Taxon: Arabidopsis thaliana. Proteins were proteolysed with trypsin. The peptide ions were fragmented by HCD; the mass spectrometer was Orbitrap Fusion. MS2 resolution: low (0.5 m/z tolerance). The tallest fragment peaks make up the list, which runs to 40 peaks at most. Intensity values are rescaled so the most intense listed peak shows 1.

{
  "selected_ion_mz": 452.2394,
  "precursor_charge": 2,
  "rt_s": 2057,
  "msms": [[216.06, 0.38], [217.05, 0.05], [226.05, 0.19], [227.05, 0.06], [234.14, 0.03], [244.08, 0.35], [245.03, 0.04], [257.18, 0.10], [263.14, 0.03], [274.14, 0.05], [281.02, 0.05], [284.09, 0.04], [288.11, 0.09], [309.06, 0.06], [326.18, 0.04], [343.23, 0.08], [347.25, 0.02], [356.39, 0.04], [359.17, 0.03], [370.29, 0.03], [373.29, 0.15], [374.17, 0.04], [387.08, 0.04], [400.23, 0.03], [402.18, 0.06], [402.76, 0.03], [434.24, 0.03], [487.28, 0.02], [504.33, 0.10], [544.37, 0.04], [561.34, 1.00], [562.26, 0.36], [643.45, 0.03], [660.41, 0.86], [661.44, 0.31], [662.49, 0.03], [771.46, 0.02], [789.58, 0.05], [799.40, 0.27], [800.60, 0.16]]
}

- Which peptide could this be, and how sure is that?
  {"NEVGMVVR": "99%"}

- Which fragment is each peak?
  a2	216.06
b2-H2O	226.05
b2	244.08
y2-NH3	257.18
y2	274.14
b3-NH3	326.18
b3	343.23
y3	373.29
y3 iso1	374.17
b4	400.23
y4-NH3	487.28
y4	504.33
y5-NH3	544.37
y5	561.34
y5 iso1	562.26
y6-NH3	643.45
y6	660.41
y6 iso1	661.44
y7-H2O	771.46
y7	789.58

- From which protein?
  Nuclear pore complex protein NUP1 (NUP1, Q9CAF4), residues 185 to 192; number of other genes with the same peptide: 2.

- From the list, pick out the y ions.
  y2, y3, y4, y5, y6 and y7.

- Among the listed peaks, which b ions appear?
  b2, b3 and b4.